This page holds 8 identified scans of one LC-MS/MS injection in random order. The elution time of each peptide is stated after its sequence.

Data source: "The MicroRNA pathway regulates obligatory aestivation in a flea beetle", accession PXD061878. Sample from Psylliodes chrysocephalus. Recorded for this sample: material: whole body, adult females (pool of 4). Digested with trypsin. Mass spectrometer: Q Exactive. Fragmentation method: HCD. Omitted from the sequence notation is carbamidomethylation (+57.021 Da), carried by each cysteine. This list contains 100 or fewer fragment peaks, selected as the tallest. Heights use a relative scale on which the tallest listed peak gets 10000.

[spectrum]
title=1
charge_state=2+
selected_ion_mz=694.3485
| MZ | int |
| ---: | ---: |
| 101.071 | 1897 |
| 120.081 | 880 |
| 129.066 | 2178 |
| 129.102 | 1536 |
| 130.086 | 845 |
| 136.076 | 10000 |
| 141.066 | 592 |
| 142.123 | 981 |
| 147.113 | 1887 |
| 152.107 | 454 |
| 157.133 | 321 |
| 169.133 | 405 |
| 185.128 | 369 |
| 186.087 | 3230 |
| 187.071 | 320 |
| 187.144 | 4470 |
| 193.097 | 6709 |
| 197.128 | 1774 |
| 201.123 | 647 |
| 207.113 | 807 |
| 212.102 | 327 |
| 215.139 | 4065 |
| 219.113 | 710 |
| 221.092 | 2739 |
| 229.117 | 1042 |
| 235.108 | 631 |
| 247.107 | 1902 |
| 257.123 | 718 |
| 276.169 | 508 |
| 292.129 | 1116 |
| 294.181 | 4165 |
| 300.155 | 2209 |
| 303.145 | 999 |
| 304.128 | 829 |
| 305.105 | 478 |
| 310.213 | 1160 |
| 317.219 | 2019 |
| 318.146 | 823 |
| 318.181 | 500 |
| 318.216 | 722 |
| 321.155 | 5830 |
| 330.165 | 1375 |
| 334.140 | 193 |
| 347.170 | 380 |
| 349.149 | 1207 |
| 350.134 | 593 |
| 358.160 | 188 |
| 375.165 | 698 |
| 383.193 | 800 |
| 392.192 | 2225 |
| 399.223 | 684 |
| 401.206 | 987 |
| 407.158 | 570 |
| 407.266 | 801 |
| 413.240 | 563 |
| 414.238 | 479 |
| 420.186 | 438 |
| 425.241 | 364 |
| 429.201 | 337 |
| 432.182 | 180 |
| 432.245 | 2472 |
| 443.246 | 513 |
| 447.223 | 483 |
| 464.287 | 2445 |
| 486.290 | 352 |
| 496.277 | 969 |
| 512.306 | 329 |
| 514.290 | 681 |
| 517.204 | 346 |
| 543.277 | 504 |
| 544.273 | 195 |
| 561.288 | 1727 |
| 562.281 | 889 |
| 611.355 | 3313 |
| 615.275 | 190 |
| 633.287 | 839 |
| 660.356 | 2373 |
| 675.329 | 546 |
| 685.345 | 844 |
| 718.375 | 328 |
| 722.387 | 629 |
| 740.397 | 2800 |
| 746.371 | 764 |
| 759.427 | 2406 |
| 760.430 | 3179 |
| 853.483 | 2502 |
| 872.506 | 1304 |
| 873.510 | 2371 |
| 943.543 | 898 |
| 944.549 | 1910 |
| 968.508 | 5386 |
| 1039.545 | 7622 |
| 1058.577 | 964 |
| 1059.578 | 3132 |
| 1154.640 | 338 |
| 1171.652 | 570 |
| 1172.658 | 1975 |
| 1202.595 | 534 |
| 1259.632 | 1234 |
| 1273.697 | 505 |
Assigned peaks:
  147.113 y1
  294.181 y2
  407.266 y3
  464.287 y4
  611.355 y5
  740.397 y6
  853.483 y7
  968.508 y8
  1039.545 y9
  1259.632 y11
  129.066 b2
  186.087 b3
  349.149 b4
  420.186 b5
  129.102 y1-H2O
  130.086 y1-NH3
  276.169 y2-H2O
  722.387 y6-H2O
  517.204 b6-H2O
  101.071 a2
  321.155 a4
  392.192 a5
  685.345 precursor-H2O++
  292.129 internal-AGY
  300.155 internal-ADL
  318.181 internal-FGI
  334.140 internal-EFG
  350.134 internal-YAD
  358.160 internal-DLE
  407.158 internal-GYAD
  429.201 internal-ADLE
  447.223 internal-LEFG
  120.081 imm. F
  136.076 imm. Y
Plausible peptides:
  GAGYADLEFGIFK: firm
RT (min): 67.1

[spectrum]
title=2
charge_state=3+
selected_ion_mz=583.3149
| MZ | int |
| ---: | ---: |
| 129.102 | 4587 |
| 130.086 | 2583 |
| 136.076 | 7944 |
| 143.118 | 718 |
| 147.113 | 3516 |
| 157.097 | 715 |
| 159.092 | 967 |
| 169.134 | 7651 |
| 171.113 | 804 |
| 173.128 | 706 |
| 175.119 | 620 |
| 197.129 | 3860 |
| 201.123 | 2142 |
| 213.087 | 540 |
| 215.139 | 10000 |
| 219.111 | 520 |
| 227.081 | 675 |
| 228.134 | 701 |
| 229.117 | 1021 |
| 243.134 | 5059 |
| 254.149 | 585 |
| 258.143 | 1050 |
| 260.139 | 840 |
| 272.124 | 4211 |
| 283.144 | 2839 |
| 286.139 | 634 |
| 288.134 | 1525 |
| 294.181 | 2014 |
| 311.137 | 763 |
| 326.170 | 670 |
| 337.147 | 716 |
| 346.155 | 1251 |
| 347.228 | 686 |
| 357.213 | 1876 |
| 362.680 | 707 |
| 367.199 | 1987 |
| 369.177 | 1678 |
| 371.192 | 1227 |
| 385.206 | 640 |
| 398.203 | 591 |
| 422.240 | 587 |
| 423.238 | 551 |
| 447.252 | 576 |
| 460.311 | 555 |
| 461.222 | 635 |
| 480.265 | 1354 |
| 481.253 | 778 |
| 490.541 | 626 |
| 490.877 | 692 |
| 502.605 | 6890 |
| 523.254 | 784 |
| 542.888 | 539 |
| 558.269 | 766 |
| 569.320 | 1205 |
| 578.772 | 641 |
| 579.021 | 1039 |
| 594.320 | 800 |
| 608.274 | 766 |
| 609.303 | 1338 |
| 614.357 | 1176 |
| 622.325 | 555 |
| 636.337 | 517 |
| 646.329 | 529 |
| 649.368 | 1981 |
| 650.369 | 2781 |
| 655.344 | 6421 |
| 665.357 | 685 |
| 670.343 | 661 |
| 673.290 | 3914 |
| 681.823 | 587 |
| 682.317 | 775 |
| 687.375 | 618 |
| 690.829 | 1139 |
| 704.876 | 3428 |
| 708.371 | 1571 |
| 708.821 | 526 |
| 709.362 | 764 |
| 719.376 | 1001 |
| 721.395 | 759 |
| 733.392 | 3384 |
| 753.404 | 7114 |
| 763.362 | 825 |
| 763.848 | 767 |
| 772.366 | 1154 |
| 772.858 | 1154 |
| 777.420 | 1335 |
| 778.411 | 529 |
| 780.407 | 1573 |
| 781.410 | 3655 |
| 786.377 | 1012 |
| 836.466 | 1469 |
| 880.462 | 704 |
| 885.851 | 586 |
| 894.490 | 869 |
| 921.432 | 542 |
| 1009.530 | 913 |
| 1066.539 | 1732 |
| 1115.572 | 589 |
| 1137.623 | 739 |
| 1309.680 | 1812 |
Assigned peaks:
  147.113 y1
  294.181 y2
  480.265 y3
  609.303 y4
  708.371 y5
  836.466 y6
  1137.623 y9
  569.320 y9++
  1309.680 y11
  655.344 y11++
  704.876 y12++
  753.404 y13++
  502.605 y13+++
  243.134 b2
  129.102 y1-H2O
  130.086 y1-NH3
  215.139 a2
  254.149 internal-PVG
  326.170 internal-EPV
  357.213 internal-KVE
  369.177 internal-PVGD
  159.092 imm. W
Plausible peptides:
  LEPVGDSTLKVEWFK: firm
Apparently also in the isolation window: VGDIMGGLFQK (2+, m/z 582.81): b2 157.097, b3 272.124, b4 385.206, y3 422.240, y6 649.368, y7 780.407
RT (min): 53.6

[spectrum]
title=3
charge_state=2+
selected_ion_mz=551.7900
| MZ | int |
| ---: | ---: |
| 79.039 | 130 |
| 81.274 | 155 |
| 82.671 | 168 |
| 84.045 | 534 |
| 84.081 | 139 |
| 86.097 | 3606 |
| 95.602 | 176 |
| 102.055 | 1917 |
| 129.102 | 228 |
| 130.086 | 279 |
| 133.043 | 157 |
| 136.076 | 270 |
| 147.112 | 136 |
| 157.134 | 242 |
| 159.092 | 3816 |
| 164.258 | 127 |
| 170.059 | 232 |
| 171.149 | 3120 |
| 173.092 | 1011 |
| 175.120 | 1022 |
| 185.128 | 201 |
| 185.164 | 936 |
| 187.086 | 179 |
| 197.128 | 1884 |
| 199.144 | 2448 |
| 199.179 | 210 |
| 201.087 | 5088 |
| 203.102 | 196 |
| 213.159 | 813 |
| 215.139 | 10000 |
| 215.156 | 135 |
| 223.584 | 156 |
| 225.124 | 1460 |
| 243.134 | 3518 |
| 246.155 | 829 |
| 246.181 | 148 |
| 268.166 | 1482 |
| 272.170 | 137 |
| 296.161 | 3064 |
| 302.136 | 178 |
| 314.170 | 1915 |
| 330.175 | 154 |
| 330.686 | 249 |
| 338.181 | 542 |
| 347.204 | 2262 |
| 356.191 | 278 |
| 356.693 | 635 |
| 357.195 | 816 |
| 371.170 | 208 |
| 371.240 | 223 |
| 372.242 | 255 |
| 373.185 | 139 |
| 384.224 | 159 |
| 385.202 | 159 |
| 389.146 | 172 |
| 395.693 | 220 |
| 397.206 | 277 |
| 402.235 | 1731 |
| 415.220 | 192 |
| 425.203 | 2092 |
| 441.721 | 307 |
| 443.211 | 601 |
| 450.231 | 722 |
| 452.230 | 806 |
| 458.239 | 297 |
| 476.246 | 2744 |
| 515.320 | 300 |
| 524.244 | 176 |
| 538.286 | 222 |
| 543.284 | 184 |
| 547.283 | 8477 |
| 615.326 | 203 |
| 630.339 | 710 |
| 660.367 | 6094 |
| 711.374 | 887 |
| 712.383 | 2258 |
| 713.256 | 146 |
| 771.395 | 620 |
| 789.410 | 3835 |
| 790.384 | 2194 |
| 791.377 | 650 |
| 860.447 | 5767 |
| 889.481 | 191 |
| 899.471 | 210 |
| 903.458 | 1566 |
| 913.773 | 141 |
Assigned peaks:
  175.120 y1
  246.155 y2
  347.204 y3
  476.246 y4
  547.283 y5
  660.367 y6
  330.686 y6++
  789.410 y7
  860.447 y8
  243.134 b2
  314.170 b3
  443.211 b4
  330.175 y3-NH3
  458.239 y4-H2O
  771.395 y7-H2O
  225.124 b2-H2O
  296.161 b3-H2O
  425.203 b4-H2O
  538.286 b5-H2O
  102.055 a1
  215.139 a2
  415.220 a4
  157.134 internal-LA-CO
  173.092 internal-TA
  185.128 internal-LA
  201.087 internal-AE
  302.136 internal-AET
  84.045 imm. E-H2O
  86.097 imm. L/I
Plausible peptides:
  ELAELAETAR: firm
RT (min): 29.0

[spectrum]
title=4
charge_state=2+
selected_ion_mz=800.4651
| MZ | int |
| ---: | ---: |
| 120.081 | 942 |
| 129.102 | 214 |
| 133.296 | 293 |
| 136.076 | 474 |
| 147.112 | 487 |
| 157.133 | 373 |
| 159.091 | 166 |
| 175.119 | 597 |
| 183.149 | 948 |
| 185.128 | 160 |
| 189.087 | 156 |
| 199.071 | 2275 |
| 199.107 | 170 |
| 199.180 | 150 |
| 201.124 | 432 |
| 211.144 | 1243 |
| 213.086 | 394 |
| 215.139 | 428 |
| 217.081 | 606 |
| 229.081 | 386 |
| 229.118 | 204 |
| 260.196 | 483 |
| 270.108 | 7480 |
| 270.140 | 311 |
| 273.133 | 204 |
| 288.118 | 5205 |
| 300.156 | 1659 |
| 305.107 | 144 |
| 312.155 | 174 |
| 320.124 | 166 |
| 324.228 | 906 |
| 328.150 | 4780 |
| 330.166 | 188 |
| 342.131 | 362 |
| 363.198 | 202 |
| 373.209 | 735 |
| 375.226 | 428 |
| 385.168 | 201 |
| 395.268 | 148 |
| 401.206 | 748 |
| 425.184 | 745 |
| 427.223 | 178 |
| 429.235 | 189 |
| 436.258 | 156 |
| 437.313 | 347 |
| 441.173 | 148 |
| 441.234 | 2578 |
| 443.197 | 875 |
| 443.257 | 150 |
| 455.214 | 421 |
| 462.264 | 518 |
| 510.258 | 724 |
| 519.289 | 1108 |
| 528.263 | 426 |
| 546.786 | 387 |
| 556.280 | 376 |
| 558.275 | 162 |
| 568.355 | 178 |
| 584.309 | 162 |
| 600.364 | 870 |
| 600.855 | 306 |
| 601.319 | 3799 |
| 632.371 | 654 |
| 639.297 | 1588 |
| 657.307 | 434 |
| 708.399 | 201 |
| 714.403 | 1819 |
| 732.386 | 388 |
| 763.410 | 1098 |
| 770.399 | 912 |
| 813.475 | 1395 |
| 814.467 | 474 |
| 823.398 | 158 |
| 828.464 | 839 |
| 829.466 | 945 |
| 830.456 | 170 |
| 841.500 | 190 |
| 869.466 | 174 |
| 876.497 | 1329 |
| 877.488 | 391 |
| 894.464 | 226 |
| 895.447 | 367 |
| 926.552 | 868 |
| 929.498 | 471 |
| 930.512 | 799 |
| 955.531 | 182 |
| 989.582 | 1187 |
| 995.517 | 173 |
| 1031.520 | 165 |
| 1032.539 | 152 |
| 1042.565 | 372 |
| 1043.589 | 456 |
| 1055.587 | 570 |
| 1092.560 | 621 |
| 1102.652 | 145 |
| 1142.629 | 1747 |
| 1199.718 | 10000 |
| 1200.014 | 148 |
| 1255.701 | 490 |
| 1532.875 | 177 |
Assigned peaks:
  175.119 y1
  462.264 y4
  519.289 y5
  632.371 y6
  763.410 y7
  876.497 y8
  989.582 y9
  1102.652 y10
  1199.718 y11
  600.364 y11++
  217.081 b2
  288.118 b3
  401.206 b4
  373.209 y7-H2O++
  199.071 b2-H2O
  270.108 b3-H2O
  189.087 a2
  157.133 internal-AI-CO
  183.149 internal-IP-CO
  185.128 internal-AI
  201.124 internal-SL
  211.144 internal-IP
  324.228 internal-IPL
  437.313 internal-IPLL
  568.355 internal-PLLLM
Plausible peptides:
  DTAIPLLLMLGSSLR: good
RT (min): 92.2

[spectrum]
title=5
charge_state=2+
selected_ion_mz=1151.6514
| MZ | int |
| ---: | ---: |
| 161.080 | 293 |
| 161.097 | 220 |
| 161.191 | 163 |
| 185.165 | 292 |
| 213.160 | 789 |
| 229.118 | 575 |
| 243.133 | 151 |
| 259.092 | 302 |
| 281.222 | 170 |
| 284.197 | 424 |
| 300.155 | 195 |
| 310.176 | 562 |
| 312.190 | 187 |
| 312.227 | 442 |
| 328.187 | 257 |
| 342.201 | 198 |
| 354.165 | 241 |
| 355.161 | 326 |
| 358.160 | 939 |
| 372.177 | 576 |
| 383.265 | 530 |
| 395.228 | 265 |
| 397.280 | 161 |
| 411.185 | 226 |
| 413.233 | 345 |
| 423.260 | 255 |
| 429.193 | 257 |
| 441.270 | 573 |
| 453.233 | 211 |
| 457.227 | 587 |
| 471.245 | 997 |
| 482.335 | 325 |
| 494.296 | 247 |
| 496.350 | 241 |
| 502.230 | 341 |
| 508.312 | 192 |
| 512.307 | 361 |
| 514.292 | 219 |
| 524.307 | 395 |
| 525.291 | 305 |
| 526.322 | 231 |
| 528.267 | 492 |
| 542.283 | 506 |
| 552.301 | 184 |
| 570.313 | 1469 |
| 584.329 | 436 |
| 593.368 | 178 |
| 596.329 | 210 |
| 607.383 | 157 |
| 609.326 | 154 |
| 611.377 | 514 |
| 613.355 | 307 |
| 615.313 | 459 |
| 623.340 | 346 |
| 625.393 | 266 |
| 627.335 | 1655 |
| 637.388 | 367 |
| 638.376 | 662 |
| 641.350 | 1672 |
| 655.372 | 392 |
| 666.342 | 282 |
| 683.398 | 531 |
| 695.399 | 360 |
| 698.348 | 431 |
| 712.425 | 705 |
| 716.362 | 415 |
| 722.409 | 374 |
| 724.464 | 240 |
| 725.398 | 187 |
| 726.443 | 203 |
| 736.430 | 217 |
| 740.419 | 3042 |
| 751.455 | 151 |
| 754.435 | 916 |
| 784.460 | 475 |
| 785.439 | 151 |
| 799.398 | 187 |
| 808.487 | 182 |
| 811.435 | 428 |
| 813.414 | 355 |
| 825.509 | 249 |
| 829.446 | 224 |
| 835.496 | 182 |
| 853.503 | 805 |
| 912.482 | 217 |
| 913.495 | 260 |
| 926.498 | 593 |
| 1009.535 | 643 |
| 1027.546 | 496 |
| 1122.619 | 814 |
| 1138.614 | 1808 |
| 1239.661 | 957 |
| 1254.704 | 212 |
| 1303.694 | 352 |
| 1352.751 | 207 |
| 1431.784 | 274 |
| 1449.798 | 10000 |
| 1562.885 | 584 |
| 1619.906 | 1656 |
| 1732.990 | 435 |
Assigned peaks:
  310.176 y2
  423.260 y3
  524.307 y4
  637.388 y5
  784.460 y6
  913.495 y7
  1138.614 y9
  1239.661 y10
  1352.751 y11
  1449.798 y12
  725.398 y12++
  1562.885 y13
  1619.906 y14
  1732.990 y15
  213.160 b2
  312.227 b3
  441.270 b4
  570.313 b5
  683.398 b6
  740.419 b7
  853.503 b8
  1431.784 y12-H2O
  552.301 b5-H2O
  722.409 b7-H2O
  835.496 b8-H2O
  185.165 a2
  712.425 a7
  825.509 a8
  229.118 internal-VE
  243.133 internal-EL
  259.092 internal-EE
  284.197 internal-LGL
  300.155 internal-ELG
  312.190 internal-PIT
  328.187 internal-VVE
  354.165 internal-EEL-H2O
  355.161 internal-PQE
  358.160 internal-VEE
  372.177 internal-EEL
  457.227 internal-VVEE
  471.245 internal-VEEL
  502.230 internal-PQEF
  615.313 internal-PQEFL
  666.342 internal-PITPQE
  716.362 internal-PQEFLT
Plausible peptides:
  IVVEELGLPITPQEFLTIYK: firm
RT (min): 86.6

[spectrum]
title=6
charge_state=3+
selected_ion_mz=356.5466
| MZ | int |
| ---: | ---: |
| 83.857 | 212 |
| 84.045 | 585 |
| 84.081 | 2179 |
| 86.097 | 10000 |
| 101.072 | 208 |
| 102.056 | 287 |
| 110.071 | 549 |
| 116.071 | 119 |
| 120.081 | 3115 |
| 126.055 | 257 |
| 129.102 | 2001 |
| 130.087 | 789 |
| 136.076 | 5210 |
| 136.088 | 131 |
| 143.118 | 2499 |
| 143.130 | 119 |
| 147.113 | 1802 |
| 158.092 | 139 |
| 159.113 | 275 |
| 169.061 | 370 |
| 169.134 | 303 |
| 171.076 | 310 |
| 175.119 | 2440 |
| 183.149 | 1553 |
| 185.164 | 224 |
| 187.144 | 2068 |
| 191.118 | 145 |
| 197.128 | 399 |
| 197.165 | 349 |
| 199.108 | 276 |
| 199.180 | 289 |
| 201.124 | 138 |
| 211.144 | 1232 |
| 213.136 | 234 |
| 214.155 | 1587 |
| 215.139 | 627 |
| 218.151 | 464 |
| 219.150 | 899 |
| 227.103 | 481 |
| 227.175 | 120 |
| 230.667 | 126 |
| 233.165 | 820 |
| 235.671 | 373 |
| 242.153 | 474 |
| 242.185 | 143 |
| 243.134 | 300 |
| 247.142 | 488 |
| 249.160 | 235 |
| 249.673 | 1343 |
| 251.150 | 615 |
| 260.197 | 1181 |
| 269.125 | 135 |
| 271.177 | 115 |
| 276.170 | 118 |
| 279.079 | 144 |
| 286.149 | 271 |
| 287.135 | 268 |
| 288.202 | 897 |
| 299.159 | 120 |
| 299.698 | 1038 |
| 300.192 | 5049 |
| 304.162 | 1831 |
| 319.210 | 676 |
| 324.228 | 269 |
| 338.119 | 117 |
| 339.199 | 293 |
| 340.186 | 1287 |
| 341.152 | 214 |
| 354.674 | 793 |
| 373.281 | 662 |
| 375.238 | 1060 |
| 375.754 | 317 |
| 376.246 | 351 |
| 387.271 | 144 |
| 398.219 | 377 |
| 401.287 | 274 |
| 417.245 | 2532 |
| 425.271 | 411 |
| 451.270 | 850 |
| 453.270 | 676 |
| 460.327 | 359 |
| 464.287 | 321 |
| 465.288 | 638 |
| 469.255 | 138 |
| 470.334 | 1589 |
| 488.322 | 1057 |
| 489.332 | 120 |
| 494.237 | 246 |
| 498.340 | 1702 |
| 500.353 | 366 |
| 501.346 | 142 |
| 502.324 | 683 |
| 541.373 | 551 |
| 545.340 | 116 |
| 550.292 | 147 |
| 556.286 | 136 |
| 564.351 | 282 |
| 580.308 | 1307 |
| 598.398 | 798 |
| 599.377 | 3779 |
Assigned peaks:
  175.119 y1
  304.162 y2
  417.245 y3
  580.308 y4
  276.170 b2
  375.238 b3
  488.322 b4
  158.092 y1-NH3
  286.149 y2-H2O
  287.135 y2-NH3
  460.327 a4
  84.045 imm. E-H2O
  84.081 imm. K-NH3
  86.097 imm. L/I
  102.056 imm. E
  120.081 imm. F
  136.076 imm. Y
Plausible peptides:
  KFVIYIER: firm
RT (min): 30.7

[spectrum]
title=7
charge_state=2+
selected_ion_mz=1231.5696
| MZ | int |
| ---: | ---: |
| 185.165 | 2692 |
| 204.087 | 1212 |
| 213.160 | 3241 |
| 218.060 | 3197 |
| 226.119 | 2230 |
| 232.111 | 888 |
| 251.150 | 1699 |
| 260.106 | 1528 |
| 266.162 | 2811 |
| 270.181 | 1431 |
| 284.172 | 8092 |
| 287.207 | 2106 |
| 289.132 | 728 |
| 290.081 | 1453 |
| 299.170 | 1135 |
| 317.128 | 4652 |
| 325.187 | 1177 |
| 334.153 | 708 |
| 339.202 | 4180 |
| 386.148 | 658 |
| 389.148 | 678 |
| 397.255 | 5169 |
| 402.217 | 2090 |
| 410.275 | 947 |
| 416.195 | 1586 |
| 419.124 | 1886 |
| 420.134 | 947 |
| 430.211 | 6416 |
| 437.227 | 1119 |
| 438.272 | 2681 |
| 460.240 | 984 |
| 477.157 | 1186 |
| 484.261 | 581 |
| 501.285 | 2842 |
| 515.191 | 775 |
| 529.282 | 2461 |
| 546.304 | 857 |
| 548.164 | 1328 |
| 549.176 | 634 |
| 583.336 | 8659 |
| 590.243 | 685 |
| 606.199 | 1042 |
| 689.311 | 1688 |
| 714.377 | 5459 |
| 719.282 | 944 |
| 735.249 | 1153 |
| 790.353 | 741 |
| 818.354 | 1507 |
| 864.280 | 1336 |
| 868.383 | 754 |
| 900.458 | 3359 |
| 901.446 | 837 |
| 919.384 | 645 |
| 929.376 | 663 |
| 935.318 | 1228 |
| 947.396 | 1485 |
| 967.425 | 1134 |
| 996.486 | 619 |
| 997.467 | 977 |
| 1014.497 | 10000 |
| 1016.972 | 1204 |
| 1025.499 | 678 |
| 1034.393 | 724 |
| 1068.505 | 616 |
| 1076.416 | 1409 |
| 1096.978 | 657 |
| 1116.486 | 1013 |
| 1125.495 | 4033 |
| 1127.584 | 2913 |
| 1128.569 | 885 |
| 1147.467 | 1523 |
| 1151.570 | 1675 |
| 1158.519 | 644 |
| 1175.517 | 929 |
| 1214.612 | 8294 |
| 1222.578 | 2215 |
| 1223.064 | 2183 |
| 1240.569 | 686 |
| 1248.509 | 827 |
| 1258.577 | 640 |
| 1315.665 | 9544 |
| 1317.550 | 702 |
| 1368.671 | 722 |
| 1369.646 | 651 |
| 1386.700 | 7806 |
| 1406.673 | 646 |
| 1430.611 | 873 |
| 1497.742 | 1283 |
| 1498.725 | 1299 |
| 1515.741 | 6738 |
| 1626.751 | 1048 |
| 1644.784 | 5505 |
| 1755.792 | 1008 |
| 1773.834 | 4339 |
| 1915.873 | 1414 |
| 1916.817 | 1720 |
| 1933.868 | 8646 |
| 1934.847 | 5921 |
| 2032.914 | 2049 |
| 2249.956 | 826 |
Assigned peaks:
  284.172 y2
  397.255 y3
  583.336 y4
  714.377 y5
  900.458 y6
  1014.497 y7
  1127.584 y8
  1214.612 y9
  1315.665 y10
  1386.700 y11
  1515.741 y12
  1644.784 y13
  1773.834 y14
  1933.868 y15
  967.425 y15++
  2032.914 y16
  1016.972 y16++
  1096.978 y17++
  2249.956 y18
  1125.495 y18++
  213.160 b2
  270.181 b3
  430.211 b4
  529.282 b5
  689.311 b6
  818.354 b7
  947.396 b8
  1147.467 b10
  1248.509 b11
  1158.519 b19++
  266.162 y2-H2O
  997.467 y7-NH3
  1368.671 y11-H2O
  1497.742 y12-H2O
  1498.725 y12-NH3
  1916.817 y15-NH3
  1116.486 y18-H2O++
  929.376 b8-H2O
  1317.550 b12-H2O
  1430.611 b13-H2O
  185.165 a2
  402.217 a4
  501.285 a5
  790.353 a7
  1222.578 precursor-H2O++
  1223.064 precursor-NH3++
  218.060 internal-GC
  232.111 internal-CV-CO
  251.150 internal-LH
  260.106 internal-CV
  290.081 internal-CE
  317.128 internal-VGC
  389.148 internal-VCE
  416.195 internal-VGCV
  419.124 internal-CEE
  420.134 internal-CVC
  437.227 internal-WLH
  477.157 internal-GCVC
  548.164 internal-CEEE
  549.176 internal-CVCE
Plausible peptides:
  LVGCVCEEEATSINWMWLHK: firm
RT (min): 63.4

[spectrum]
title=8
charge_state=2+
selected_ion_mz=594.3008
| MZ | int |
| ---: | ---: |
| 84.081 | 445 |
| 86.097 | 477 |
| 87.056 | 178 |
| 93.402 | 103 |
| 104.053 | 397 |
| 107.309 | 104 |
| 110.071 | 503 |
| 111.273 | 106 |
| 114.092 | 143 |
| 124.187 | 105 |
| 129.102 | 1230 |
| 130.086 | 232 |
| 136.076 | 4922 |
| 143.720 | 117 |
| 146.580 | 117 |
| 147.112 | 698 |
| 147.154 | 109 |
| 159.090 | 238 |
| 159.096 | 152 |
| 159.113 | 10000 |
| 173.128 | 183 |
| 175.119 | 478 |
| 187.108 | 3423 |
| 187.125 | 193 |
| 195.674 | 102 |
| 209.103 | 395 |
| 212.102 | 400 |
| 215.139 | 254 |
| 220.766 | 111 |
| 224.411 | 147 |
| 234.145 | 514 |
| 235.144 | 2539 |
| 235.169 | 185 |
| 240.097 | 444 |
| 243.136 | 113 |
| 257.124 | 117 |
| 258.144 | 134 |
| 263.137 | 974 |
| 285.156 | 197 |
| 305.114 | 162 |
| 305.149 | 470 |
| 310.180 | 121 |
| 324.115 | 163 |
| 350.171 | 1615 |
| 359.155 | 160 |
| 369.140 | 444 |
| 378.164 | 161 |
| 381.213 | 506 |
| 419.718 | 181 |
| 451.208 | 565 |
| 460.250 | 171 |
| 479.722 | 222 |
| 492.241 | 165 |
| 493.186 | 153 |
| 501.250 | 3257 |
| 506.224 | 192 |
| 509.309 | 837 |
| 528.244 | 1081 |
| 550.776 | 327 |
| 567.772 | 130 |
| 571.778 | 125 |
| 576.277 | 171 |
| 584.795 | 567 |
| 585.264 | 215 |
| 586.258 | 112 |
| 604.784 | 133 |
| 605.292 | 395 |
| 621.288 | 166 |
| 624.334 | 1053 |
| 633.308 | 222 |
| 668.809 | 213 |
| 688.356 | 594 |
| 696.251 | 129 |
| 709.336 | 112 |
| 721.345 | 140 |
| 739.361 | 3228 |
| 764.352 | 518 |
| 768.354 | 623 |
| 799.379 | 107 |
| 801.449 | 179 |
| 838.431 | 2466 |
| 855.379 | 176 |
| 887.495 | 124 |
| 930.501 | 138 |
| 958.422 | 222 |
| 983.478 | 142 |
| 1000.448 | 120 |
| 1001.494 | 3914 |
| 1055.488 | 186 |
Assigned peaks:
  147.112 y1
  234.145 y2
  381.213 y3
  509.309 y4
  624.334 y5
  739.361 y6
  838.431 y7
  419.718 y7++
  1001.494 y8
  501.250 y8++
  187.108 b2
  350.171 b3
  129.102 y1-H2O
  130.086 y1-NH3
  721.345 y6-H2O
  983.478 y8-H2O
  492.241 y8-H2O++
  159.113 a2
  235.144 internal-VY-CO
  263.137 internal-VY
  359.155 internal-DDK
  378.164 internal-YVD
  506.224 internal-DDKF
  84.081 imm. K-NH3
  136.076 imm. Y
Plausible peptides:
  SVYVDDKFSK: firm
RT (min): 20.0